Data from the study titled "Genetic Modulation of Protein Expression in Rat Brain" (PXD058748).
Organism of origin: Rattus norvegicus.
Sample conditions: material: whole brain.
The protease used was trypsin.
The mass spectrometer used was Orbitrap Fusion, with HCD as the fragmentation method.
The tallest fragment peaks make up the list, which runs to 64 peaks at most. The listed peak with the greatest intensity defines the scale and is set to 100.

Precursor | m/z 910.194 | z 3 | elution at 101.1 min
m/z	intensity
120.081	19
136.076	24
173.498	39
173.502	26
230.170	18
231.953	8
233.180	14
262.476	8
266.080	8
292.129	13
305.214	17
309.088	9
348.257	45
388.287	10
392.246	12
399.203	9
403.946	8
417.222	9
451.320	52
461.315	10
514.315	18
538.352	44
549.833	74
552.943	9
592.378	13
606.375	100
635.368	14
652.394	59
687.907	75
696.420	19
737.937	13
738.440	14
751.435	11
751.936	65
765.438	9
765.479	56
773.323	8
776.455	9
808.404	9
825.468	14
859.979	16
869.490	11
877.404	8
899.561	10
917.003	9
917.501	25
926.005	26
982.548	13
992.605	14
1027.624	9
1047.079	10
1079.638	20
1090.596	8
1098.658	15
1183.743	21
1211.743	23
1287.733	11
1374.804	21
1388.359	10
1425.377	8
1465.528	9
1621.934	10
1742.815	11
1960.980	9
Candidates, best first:
  (tmtpro)-RPIVEQALYQFSNLLNSK(tmtpro) (prob. 0.99)
Mods: a TMTpro tag on the N-terminus and a TMTpro tag on K18 | Elemental formula: C112[13C]14H204N28[15N]4O34 | Bond coverage: 14 of 17
Fragment annotation:
mz,ion
120.081,imm. F
136.076,imm. Y
292.129,internal YQ
305.214,whole tag
451.320,y1
461.315,b1
514.315,b6^2+
538.352,y2
549.833,b7^2+
606.375,b8^2+
635.368,y3-17
652.394,y3
687.907,b9^2+
751.936,b10^2+
765.479,y4
825.468,b11^2+
859.979,b12-18^2+
899.561,b5
917.003,b13-18^2+
917.501,b13-17^2+
926.005,b13^2+
982.548,b14^2+
992.605,y6
1027.624,b6
1079.638,y7
1098.658,b7
1183.743,a8
1211.743,b8
1374.804,b9